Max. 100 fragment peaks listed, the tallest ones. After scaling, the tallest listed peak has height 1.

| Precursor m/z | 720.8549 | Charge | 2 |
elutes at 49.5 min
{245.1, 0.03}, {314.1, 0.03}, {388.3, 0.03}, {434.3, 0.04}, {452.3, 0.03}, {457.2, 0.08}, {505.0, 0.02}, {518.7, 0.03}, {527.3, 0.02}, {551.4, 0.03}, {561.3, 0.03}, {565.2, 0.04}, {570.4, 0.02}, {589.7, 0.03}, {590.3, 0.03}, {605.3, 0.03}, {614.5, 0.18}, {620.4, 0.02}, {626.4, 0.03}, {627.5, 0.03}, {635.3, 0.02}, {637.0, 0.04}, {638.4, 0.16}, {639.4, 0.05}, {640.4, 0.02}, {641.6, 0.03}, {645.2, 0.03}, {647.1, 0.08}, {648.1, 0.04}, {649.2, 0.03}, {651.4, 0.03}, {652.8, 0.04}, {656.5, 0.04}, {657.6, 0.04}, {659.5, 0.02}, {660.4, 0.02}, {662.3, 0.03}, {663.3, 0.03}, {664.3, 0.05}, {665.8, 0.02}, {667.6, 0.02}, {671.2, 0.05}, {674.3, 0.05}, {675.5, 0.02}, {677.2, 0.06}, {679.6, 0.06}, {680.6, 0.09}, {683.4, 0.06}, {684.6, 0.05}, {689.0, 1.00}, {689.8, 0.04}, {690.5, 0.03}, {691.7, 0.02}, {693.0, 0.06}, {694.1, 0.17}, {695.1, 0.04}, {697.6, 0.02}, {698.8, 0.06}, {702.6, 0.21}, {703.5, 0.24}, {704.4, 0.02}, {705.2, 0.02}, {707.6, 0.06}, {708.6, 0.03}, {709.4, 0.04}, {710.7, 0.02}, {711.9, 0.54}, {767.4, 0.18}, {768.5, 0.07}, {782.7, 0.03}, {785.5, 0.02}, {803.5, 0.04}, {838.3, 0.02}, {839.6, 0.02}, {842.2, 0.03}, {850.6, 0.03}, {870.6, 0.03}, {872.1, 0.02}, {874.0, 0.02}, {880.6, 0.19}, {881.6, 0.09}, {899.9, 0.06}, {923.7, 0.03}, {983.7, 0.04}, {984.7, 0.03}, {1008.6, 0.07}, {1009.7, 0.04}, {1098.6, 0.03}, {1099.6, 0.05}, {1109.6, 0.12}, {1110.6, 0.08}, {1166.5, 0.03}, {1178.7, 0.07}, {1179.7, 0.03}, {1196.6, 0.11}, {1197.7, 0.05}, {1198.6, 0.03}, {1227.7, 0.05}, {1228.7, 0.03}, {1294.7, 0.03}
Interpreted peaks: y3+ +LQK (388.3) | y4+ +Y (551.4) | y5+ +S (638.4) | y6+ +E (767.4) | y7+ +I (880.6) | y8+ +Q (1008.6) | y9+ +T (1109.6) | y10+ +S (1196.6) | b2+ +M(+15.99)P (245.1) | b5+ +STQ (561.3) | b6+ +I (674.3) | b7+ +E (803.5) | b10+ +SYL (1166.5) | b11+ +Q (1294.7) | y5-H2O+ (620.4) | y10-H2O+ (1178.7) | b3-H2O+ (314.1) | b7-H2O+ (785.5) | prec-H2O++ (711.9) | y5+ 13C (639.4) | y6+ 13C (768.5) | y7+ 13C (881.6) | y8+ 13C (1009.7) | y9+ 13C (1110.6) | y10+ 13C (1197.7)
Shortlist: {"M(+15.99)PSTQIESYLQK": "very strong"}
Elemental formula: C62H101N15O22S; Calculated mass: 1439.6966 Da; Matched intensity: 33%; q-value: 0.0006

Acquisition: The sample was sourced from Clostridioides difficile 050-P50-2011. Experimental condition: material: cells (cytoplasmic proteome); genotype: wild type; treatment: low iron; dose: 0.2 µM iron; time: exponential growth phase; medium: Clostridium difficile minimal medium (CDMM). The proteins were cleaved with trypsin. MS2 spectra: CID, acquired on LTQ Orbitrap Elite. Expect fragment mass errors of up to 0.5 m/z.